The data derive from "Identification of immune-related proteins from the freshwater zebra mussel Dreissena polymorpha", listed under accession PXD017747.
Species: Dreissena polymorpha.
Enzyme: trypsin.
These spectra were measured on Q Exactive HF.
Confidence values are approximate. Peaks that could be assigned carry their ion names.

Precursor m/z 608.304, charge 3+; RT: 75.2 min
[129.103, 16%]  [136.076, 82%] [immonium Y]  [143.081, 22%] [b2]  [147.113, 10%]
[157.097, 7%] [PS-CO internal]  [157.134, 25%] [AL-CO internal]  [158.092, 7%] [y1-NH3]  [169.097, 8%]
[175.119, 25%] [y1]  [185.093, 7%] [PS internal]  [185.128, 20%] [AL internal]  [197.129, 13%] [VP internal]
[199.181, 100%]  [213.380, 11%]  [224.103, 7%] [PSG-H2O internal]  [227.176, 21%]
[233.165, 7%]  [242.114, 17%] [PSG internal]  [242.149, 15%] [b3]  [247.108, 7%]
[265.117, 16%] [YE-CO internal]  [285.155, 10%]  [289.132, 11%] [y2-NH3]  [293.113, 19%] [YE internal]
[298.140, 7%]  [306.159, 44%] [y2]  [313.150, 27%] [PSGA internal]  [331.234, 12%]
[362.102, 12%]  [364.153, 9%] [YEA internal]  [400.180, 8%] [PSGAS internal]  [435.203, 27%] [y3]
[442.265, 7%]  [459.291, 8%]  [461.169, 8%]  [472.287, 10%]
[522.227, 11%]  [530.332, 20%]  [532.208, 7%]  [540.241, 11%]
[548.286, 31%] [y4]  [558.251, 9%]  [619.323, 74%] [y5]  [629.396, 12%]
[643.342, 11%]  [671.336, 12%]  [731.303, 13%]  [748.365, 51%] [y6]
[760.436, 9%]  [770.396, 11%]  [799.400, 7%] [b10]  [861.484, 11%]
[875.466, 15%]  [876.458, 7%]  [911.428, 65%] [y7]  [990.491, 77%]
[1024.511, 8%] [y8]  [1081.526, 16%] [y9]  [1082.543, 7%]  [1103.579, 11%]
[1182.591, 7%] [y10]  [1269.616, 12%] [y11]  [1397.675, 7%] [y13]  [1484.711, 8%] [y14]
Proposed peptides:
  AAVPSGASTGIYEALEMR: 99%
Modifications: none
Calculated mass: 1821.8931 Da
Cleavages seen: 15 of 17
Precursor neutral mass: 1821.890 Da